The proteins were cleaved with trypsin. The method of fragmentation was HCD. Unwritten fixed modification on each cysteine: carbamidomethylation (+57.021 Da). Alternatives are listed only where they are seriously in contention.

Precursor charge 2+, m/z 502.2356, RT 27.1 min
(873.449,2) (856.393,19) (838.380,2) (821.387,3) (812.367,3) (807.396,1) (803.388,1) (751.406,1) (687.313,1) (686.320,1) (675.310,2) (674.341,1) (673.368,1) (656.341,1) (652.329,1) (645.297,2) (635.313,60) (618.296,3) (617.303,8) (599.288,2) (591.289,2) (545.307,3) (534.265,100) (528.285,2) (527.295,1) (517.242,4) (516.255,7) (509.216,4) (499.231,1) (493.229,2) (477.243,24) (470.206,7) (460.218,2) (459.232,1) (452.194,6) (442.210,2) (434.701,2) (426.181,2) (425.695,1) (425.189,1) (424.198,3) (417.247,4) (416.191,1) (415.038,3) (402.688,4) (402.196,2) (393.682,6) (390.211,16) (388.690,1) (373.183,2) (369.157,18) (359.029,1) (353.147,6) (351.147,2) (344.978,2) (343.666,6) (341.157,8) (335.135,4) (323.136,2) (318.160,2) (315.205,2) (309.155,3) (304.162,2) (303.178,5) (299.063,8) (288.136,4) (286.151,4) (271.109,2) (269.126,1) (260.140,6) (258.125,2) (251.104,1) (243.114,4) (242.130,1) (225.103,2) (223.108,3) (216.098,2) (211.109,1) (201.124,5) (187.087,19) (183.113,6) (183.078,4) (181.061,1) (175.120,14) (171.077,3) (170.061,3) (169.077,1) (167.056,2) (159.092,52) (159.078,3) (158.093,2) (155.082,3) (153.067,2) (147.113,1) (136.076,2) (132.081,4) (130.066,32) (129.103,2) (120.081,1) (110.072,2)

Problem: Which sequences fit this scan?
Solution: [Gln->pyro-Glu]-QAWTGSSQR (near certain, 99%)

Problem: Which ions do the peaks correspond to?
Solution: 155.082: a2, 158.093: y1-NH3, 159.078: TG internal, 159.092: W immonium, 175.120: y1, 183.078: b2, 216.098: SQ internal, 258.125: AW internal, 260.140: WT-CO internal, 286.151: y2-NH3, 288.136: WT internal, 303.178: y2, 309.155: y6-H2O^2+, 318.160: y6^2+, 351.147: b3-H2O, 369.157: b3, 373.183: y3-NH3, 390.211: y3, 402.196: y7-H2O^2+, 402.688: y7-NH3^2+, 416.191: AWTG internal, 442.210: a4, 452.194: b4-H2O, 459.232: y4-H2O, 460.218: y4-NH3, 470.206: b4, 477.243: y4, 493.229: precursor-H2O^2+, 509.216: b5-H2O, 516.255: y5-H2O, 517.242: y5-NH3, 534.265: y5, 617.303: y6-H2O, 635.313: y6, 803.388: y7-H2O, 821.387: y7

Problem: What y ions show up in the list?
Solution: y1, y2, y3, y4, y5, y6 and y7.